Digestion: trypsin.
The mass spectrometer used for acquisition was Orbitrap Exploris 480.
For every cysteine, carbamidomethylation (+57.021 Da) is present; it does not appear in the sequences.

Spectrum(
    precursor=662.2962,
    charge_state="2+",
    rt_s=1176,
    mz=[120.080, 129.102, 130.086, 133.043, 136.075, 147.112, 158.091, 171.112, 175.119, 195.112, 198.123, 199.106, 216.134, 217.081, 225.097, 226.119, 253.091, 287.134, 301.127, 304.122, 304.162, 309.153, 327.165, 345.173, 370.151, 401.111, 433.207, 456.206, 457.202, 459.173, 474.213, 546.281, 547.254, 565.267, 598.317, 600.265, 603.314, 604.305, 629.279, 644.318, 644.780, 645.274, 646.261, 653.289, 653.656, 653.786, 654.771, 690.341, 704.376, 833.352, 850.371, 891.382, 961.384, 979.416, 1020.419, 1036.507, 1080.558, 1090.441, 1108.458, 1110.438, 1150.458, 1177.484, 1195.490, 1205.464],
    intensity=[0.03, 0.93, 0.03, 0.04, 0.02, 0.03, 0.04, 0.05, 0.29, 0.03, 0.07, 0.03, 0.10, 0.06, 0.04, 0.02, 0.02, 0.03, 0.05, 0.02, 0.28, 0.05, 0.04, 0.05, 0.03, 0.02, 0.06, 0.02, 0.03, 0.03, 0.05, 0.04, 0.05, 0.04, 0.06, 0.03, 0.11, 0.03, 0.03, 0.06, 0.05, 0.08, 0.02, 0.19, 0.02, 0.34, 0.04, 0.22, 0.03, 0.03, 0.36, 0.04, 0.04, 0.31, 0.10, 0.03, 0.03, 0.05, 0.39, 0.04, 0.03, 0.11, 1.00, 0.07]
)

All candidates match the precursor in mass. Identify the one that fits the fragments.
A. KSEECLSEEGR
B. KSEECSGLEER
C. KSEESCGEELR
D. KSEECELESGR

Option B. b and y ion matches: 9 for A, 15 for B, 10 for C and 9 for D.

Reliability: 0.99
Annotation: imm(C(cam)) 133.043, y1-NH3 158.091, int. GL 171.112, y1 175.119, b2-H2O 198.123, b2-NH3 199.106, b2 216.134, int. SE 217.081, y2-NH3 287.134, y2 304.162, b3-H2O 327.165, b3 345.173, y3 433.207, b4-H2O 456.206, b4 474.213, y4 546.281, y5 603.314, p-H2O^2 653.289, p-NH3^2 653.786, y6 690.341, y7-NH3 833.352, y7 850.371, b8 891.382, y8 979.416, b9 1020.419, y9-H2O 1090.441, y9 1108.458, y10-H2O 1177.484, y10 1195.490